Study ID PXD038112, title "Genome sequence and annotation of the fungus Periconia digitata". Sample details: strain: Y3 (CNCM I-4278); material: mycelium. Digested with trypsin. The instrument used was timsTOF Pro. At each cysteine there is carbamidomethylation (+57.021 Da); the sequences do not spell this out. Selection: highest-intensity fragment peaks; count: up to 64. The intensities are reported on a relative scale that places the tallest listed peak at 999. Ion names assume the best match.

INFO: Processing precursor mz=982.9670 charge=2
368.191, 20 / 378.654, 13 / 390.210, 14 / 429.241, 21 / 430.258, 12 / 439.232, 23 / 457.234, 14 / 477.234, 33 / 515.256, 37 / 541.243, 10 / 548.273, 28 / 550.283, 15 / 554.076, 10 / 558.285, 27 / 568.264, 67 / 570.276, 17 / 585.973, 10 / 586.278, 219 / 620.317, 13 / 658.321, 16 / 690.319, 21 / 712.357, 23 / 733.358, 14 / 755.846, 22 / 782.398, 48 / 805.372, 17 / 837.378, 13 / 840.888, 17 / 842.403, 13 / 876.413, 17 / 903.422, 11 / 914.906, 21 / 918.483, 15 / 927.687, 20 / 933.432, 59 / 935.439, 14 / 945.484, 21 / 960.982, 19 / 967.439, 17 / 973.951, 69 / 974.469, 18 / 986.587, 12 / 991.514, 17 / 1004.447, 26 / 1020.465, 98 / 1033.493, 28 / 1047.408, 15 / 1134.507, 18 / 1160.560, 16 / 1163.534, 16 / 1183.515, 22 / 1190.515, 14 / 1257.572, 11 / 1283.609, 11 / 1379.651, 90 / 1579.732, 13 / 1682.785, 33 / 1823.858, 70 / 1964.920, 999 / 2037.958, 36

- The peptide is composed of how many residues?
  Residues: 22.

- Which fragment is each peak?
  b5-H2O at 368.191, y4 at 390.210, a6 at 429.241, b6-H2O at 439.232, b6 at 457.234, y5 at 477.234, y6 at 548.273, a7 at 558.285, b7-H2O at 568.264, b7 at 586.278, y15++ at 690.319, b9 at 782.398, y9 at 805.372, y18++ at 840.888, y10 at 876.413, y20-NH3++ at 903.422, y11 at 933.432, b10 at 945.484, prec-H2O++ at 973.951, prec-NH3++ at 974.469, y12 at 1020.465, b13 at 1160.560, y13 at 1183.515, y15 at 1379.651, y17 at 1579.732, prec at 1964.920

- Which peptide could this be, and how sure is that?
  AAAATAEPVYSGAGEAASSGAR, probability 99%

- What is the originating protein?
  Electron transfer protein 1, mitochondrial (PDIGIT_LOCUS4974, A0A9W4XNW5), residues 78 to 99.

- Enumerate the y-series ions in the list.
  y4, y5, y6, y9, y10, y11, y12, y13, y15, y17 and y18.

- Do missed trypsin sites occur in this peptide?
  Count: 0.